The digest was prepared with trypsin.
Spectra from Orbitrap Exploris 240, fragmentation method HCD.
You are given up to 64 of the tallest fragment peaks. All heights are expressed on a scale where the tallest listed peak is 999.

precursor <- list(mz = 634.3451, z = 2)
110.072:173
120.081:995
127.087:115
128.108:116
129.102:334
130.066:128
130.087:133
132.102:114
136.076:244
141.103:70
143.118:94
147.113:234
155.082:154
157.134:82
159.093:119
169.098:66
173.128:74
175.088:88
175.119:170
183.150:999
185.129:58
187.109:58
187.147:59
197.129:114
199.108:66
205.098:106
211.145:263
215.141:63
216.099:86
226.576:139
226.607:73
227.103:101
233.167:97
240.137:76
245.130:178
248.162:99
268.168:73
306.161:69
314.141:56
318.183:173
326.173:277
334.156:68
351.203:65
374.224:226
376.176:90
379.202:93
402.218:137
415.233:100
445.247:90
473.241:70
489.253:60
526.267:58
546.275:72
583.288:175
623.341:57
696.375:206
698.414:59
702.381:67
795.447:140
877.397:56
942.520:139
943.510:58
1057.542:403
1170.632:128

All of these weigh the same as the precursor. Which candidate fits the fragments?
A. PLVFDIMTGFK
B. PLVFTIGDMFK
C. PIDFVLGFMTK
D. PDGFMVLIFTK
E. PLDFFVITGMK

Answer: C

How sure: 0.99
Identified fragments: immonium F 120.081 | y1-H2O 129.102 | y1-NH3 130.087 | y1 147.113 | a2 183.150 | int(GF) 205.098 | b2 211.145 | y2 248.162 | int(LGF) 318.183 | b3 326.173 | y3 379.202 | a4 445.247 | b4 473.241 | y4 526.267 | y5 583.288 | y6 696.375 | y7 795.447 | y8 942.520 | y9 1057.542 | y10 1170.632